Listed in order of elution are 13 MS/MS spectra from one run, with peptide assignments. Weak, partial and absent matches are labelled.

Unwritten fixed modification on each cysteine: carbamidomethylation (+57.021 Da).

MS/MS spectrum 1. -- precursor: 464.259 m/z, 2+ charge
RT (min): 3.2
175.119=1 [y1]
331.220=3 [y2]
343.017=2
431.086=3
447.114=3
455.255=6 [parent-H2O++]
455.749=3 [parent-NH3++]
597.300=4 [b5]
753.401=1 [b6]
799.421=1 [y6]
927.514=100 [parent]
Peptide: KPQDQRR 60% / HTSGLTRR 10%
The fragments do not clearly separate these candidates.
Observed mass: 926.503 Da

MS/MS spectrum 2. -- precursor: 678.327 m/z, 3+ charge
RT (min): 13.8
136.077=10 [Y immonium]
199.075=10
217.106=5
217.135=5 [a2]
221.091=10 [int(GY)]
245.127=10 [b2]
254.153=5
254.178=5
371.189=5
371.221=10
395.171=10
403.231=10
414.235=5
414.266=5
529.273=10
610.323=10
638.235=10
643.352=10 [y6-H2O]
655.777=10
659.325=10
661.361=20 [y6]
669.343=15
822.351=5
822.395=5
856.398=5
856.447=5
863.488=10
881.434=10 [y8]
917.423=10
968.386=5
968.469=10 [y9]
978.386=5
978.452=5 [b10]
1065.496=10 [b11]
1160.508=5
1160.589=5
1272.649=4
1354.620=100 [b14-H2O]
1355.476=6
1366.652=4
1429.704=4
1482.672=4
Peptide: MINSATSTATSSGYGTTINR 75%
Observed mass: 2031.959 Da

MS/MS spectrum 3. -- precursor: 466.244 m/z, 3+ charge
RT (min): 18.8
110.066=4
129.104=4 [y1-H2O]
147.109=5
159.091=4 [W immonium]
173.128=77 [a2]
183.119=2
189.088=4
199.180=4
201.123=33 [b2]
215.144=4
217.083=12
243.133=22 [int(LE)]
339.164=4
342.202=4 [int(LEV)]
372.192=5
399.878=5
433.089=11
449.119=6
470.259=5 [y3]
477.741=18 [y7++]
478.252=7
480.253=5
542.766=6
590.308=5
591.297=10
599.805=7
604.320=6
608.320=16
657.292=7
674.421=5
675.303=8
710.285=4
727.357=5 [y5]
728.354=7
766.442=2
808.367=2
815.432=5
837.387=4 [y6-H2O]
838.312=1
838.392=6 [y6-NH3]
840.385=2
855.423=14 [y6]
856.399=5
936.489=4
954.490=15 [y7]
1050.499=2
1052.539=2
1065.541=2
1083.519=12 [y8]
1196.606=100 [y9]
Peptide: SLLEVQEQWHK 90%
Chemical formula: C63H97N17O19
Observed mass: 1395.710 Da

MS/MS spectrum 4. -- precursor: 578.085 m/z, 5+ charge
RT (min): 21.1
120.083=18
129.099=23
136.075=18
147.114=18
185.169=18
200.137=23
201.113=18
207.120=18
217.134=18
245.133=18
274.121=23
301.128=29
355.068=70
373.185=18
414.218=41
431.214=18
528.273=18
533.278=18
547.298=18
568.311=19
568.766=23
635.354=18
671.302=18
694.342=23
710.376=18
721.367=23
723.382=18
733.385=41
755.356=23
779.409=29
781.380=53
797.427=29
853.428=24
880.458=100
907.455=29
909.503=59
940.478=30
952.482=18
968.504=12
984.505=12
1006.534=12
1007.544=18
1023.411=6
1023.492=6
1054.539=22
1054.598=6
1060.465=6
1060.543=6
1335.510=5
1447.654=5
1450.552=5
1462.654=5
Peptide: not identified
Observed mass: 2885.389 Da

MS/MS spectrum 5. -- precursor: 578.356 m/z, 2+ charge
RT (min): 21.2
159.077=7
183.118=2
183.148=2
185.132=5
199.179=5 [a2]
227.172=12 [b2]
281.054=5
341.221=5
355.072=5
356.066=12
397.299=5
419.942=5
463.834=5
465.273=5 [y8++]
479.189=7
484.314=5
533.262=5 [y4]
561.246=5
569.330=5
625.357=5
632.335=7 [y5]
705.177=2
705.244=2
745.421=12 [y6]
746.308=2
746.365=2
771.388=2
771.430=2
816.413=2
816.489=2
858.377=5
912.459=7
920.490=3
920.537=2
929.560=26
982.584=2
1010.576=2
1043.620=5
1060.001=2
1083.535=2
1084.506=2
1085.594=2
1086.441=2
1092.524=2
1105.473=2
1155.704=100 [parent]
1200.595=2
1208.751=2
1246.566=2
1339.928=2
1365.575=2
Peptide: LLLALVDKDR 55%
Observed mass: 1154.697 Da

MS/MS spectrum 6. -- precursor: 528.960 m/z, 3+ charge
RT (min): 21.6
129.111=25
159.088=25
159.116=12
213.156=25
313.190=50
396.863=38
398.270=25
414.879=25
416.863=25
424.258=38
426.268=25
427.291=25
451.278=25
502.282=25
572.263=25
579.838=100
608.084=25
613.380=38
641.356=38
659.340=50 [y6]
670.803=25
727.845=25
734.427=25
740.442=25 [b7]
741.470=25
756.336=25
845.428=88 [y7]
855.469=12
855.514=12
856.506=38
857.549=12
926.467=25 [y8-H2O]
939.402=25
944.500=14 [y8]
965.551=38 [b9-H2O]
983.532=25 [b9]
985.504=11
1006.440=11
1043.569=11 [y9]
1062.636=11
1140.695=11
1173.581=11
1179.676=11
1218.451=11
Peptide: RGQSLVVWGIQEGR 65%
Observed mass: 1583.858 Da

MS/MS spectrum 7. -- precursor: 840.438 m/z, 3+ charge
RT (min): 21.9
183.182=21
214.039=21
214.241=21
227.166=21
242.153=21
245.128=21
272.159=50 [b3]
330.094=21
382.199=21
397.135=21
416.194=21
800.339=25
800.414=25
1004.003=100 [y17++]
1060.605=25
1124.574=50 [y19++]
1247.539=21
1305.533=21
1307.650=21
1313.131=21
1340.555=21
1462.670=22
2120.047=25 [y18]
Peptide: ALSQLAIDSEEKGRYNIAWQAR 60%
Observed mass: 2518.292 Da

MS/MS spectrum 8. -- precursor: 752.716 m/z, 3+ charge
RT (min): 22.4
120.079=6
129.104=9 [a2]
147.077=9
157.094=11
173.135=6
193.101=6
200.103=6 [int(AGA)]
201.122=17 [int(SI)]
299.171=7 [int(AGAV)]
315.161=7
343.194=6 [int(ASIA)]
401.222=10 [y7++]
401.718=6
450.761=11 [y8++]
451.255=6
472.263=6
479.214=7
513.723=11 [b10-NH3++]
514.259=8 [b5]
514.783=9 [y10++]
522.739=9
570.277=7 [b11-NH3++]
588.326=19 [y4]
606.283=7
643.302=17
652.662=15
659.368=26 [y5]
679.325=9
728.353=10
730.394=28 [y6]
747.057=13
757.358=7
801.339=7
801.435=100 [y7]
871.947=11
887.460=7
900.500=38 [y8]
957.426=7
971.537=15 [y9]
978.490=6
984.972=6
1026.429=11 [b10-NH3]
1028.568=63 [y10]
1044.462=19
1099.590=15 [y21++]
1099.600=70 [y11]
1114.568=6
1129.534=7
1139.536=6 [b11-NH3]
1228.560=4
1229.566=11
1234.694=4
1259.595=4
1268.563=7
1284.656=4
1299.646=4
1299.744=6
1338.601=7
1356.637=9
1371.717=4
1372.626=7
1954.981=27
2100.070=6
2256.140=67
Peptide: GVDNKNQEASIAGAVAAAHYIR picked at isotope +1 90%
Chemical formula: C96H155N31O32
Observed mass: 2255.126 Da (M+1 peak)

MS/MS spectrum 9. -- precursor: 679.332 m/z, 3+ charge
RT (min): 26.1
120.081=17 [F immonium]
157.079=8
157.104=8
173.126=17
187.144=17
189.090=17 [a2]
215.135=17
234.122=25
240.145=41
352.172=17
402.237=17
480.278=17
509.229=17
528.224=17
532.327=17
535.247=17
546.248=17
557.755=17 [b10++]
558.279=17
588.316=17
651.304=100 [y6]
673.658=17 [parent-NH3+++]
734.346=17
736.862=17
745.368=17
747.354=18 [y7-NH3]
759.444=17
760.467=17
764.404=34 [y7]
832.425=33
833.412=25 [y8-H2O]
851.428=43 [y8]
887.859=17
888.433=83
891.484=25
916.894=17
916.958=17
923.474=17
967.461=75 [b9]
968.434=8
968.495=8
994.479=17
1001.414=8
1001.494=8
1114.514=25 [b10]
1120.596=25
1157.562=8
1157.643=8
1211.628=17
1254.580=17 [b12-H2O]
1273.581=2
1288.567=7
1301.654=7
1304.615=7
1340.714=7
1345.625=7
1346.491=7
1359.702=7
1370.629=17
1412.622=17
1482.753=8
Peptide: SESLHIGDQFASLGANDFK 50%
Observed mass: 2034.974 Da

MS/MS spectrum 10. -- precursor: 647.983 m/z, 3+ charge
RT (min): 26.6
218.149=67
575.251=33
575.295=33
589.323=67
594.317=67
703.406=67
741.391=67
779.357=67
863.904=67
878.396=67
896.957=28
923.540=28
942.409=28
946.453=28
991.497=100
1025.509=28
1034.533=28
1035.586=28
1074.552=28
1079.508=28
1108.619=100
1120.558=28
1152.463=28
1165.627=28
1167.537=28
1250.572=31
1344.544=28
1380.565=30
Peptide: none found
Observed mass: 1940.927 Da

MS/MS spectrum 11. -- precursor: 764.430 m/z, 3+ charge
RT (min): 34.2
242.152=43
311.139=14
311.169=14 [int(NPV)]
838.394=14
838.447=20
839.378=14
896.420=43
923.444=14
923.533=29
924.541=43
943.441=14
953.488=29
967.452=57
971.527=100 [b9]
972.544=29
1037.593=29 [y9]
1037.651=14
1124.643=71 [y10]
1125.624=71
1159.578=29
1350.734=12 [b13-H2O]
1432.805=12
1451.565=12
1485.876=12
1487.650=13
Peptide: LLLQQGGFNPVSNPDLPQILK 60%
Observed mass: 2290.268 Da

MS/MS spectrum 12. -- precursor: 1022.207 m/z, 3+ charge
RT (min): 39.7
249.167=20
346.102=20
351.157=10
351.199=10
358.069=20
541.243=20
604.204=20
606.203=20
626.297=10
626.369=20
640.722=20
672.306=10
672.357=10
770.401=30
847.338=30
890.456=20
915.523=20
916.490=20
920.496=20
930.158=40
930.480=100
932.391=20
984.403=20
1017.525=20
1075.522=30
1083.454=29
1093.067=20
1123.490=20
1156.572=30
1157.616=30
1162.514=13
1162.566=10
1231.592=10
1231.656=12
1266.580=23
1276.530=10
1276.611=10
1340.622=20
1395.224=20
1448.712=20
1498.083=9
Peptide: no reliable match
Observed mass: 3063.599 Da

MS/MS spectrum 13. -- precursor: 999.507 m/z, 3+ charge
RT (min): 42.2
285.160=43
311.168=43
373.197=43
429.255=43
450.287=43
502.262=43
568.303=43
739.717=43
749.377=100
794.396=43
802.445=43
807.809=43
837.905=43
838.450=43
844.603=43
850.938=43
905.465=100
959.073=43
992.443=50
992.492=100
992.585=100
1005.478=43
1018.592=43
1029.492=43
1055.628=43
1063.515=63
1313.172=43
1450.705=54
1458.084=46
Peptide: unknown
Observed mass: 2995.499 Da

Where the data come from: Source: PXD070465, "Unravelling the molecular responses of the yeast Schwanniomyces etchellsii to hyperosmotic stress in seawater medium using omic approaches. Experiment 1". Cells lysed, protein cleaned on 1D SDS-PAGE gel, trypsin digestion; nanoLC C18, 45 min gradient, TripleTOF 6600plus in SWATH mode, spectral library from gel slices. Experimental condition: organism: Schwanniomyces etchellsii; strain: CECT 11406; material: yeast cells. The digest was prepared with trypsin. Mass spectrometer: TripleTOF 6600+.